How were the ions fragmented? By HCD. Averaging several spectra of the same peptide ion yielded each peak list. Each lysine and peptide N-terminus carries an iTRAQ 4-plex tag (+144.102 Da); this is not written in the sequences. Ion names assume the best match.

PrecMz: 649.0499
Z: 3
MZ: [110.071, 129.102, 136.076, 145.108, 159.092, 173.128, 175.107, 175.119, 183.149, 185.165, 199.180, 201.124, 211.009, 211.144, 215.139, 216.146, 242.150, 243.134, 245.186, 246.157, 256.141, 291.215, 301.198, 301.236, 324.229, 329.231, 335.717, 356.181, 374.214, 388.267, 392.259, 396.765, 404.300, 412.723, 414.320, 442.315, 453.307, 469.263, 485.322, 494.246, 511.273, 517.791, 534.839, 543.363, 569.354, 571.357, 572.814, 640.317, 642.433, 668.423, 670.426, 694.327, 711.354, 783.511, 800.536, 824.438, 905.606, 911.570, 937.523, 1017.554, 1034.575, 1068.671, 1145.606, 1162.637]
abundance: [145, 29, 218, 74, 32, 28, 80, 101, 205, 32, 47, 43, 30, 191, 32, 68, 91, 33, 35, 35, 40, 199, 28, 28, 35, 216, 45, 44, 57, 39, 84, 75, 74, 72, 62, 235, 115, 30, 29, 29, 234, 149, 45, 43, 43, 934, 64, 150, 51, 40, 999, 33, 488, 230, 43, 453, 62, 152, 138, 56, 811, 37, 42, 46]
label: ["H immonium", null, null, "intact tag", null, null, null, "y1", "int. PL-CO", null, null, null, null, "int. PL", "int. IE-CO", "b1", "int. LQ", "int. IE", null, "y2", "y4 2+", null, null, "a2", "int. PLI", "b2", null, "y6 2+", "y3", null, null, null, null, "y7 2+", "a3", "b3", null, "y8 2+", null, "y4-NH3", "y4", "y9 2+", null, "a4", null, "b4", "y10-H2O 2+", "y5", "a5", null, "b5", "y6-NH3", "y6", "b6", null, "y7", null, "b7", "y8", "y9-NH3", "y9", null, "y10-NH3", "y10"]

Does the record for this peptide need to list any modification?
No reportable modification.

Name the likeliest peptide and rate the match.
ALIEVLQPLIAEHQAR
Probability correct: 0.99

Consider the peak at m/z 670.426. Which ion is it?
Assignment for m/z 670.426: b5, i.e. the first 5 residues (ALIEV), charge 1+.

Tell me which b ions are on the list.
b1, b2, b3, b4, b5, b6 and b7.

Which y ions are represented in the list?
y1, y2, y3, y4, y5, y6, y7, y8, y9 and y10.